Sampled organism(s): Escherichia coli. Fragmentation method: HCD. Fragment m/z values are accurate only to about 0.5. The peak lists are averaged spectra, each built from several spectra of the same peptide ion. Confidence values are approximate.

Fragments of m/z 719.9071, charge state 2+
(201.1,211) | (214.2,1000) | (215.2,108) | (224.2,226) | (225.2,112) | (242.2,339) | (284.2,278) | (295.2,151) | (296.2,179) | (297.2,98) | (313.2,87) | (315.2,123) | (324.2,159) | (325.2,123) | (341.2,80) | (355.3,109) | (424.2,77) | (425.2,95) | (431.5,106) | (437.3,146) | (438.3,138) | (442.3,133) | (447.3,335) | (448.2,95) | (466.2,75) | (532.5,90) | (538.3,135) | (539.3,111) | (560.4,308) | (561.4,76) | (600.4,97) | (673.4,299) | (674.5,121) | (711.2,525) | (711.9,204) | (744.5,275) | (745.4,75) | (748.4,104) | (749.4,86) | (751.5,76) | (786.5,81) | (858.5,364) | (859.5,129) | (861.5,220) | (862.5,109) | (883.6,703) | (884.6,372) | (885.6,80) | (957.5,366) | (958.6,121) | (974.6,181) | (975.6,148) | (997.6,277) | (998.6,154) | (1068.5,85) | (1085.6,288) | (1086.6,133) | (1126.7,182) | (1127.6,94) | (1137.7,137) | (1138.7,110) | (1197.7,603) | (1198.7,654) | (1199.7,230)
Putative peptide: QIAENPILL[Label:13C(6)]YMK [very high, 99%]
Elemental formula: C60[13C]6H109N15O18S | Calculated mass: 1437.7997 Da | From protein: Glutaredoxin 4 (grxD, P0AC69) | Residues: 11-22 | Taxon: Escherichia coli | Order not fixed by the main ion series: Q1-I2, L9-K12
Ions assigned:
- y4+, 560.4
- y5+, 673.4
- y6+, 786.5
- y7+, 883.6
- y8+, 997.6
- y9+, 1126.7
- y10+, 1197.7
- b2+, 242.2
- b3+, 313.2
- b4+, 442.3
- b2-H2O+, 224.2
- b3-H2O+, 295.2
- b3-NH3+, 296.2
- b4-NH3+, 425.2
- b5-H2O+, 538.3
- b7-H2O+, 748.4
- b8-H2O+, 861.5
- a2+, 214.2
- precursor-H2O++, 711.2
- y4+ iso1, 561.4
- y5+ iso1, 674.5
- y7+ iso1, 884.6
- y9+ iso1, 1127.6